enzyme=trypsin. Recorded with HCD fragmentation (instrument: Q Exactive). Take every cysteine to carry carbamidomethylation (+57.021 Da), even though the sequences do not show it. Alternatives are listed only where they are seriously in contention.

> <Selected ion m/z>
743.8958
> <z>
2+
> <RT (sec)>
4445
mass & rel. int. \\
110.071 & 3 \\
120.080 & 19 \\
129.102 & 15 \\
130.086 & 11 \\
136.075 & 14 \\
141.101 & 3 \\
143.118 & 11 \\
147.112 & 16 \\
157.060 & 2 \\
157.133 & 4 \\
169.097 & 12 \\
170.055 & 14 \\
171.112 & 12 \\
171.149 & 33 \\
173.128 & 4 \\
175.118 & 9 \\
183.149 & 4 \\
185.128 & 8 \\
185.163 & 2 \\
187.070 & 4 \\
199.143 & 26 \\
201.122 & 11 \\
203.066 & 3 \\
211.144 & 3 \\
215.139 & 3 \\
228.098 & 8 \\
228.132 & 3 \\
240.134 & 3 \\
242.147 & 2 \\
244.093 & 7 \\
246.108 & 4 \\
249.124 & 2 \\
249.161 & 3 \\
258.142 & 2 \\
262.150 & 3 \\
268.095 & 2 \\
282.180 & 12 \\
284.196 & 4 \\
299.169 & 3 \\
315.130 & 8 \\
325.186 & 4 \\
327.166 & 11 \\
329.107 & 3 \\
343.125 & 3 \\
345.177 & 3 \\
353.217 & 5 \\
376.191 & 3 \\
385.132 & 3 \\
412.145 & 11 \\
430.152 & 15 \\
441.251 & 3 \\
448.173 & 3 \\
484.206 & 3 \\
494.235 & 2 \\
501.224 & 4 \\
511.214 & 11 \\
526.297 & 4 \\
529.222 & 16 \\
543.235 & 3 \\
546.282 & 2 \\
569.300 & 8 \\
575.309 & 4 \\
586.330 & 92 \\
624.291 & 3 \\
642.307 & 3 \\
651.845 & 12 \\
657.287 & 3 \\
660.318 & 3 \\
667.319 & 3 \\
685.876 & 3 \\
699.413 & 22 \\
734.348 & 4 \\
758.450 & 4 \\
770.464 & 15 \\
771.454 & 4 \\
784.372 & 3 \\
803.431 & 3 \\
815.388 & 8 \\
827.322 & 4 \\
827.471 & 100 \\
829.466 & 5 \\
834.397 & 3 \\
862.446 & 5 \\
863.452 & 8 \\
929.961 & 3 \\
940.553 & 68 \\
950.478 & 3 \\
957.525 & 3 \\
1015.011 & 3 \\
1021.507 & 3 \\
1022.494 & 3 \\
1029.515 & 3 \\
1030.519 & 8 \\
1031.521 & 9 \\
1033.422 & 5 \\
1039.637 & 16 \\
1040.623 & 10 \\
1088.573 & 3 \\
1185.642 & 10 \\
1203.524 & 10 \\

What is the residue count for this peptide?
The peptide is 15 residues long.

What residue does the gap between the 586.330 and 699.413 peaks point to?
Peak-to-peak difference 113.083; matches leucine or isoleucine (L/I), residue mass 113.084.

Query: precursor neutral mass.
Neutral mass = 2 × (m/z − 1.00728) = 1485.777 Da.

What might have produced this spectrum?
SDSGTVLGAIPLNSR
Confidence in the match: secure

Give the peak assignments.
175.118: y1 +R
262.150: y2 +S
376.191: y3 +N
586.330: y5 +PL
699.413: y6 +I
827.471: y8 +GA
940.553: y9 +L
203.066: b2 +SD
660.318: b7
569.300: y5-NH3
329.107: b4-H2O
430.152: b5-H2O
529.222: b6-H2O
642.307: b7-H2O
143.118: int LG-CO
157.133: int AI-CO
171.112: int LG
173.128: int TV-CO
183.149: int IP-CO
185.128: int AI
201.122: int TV
211.144: int IP
228.098: int SGT-H2O
228.132: int LN
240.134: int GTV-H2O
242.147: int LGA
246.108: int SGT
258.142: int GTV
282.180: int AIP
325.186: int PLN
345.177: int SGTV

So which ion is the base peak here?
m/z 827.471 corresponds to y8, i.e. the last 8 residues (GAIPLNSR), charge 1+.

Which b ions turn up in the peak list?
b2 and b7.